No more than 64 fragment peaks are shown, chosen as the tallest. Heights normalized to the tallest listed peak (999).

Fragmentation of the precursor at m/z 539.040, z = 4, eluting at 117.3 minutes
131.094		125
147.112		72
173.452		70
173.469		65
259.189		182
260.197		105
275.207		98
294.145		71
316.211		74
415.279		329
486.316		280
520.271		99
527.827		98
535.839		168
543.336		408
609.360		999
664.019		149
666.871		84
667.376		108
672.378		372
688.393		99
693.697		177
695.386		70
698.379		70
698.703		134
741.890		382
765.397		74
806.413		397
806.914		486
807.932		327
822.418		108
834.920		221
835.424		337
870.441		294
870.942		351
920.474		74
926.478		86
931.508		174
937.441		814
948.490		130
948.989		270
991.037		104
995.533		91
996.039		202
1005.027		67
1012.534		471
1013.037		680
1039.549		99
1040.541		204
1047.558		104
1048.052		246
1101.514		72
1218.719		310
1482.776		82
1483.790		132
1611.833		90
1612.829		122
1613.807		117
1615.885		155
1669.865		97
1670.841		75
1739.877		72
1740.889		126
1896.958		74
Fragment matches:
m/z 147.11: y1+ +K
m/z 275.21: y2+ +K
m/z 131.09: z1+ +K
m/z 259.19: z2+ +K
m/z 316.21: z3+ +G
m/z 415.28: z4+ +V
m/z 486.32: z5+ +A
m/z 543.34: z6+ +G
m/z 672.38: z7+ +E
m/z 527.83: z10++ +IIR
m/z 609.36: z11++ +Y
m/z 666.87: z12++ +D
m/z 695.39: z13++ +G
m/z 807.93: z15++ +QP
m/z 995.53: z18++ +EVF
m/z 664.02: z18+++
m/z 294.15: c2+ +FE
m/z 765.40: c6+
m/z 822.42: c7+ +G
m/z 937.44: c8+ +D
m/z 1482.78: c12+
m/z 741.89: c12++
m/z 1611.83: c13+ +E
m/z 806.41: c13++
m/z 834.92: c14++ +G
m/z 1739.88: c15+ +A
m/z 870.44: c15++
m/z 948.49: c17++ +VG
m/z 1012.53: c18++ +K
m/z 260.20: z2+H+
m/z 1218.72: z11+H+
m/z 1615.89: z15+H+
m/z 667.38: z12++ 13C
m/z 806.91: c13++ 13C
m/z 835.42: c14++ 13C
m/z 870.94: c15++ 13C
m/z 948.99: c17++ 13C
m/z 996.04: z18++ 13C
m/z 1013.04: c18++ 13C
m/z 1483.79: c12+ 13C
m/z 1612.83: c13+ 13C
m/z 1740.89: c15+ 13C
Putative IDs: {"FEVFQPGDYIIREGAVGKK": "very strong"}
PTMs: none
Calculated mass: 2152.1317 Da
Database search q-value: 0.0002
Precursor neutral mass: 2152.131 Da
Order taken from the database: V3-F4, Q5-P6, I10-R12

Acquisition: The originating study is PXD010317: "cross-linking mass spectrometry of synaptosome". Species sampled: Mus musculus. The protease here was trypsin. Fragmentation: ETD; instrument: LTQ Orbitrap Elite.